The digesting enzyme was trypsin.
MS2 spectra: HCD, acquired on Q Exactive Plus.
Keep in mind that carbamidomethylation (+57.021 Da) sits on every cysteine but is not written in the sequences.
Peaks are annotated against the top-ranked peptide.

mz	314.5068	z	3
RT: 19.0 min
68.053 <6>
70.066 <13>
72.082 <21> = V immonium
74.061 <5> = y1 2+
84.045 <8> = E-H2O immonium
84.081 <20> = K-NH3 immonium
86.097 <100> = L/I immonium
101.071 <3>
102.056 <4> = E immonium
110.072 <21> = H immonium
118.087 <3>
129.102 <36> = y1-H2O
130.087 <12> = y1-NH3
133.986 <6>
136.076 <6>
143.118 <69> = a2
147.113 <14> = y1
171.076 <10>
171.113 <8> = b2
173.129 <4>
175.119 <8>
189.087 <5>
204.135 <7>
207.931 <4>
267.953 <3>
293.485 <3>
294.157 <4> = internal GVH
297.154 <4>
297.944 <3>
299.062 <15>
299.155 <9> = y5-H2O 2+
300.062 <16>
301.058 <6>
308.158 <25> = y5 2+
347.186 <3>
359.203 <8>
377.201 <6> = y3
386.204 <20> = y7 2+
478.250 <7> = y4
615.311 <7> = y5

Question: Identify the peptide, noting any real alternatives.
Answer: GLGVHTTEK - 99%

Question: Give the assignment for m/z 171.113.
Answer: m/z 171.113 is identified as b2, representing the first 2 residues (GL), charge 1+.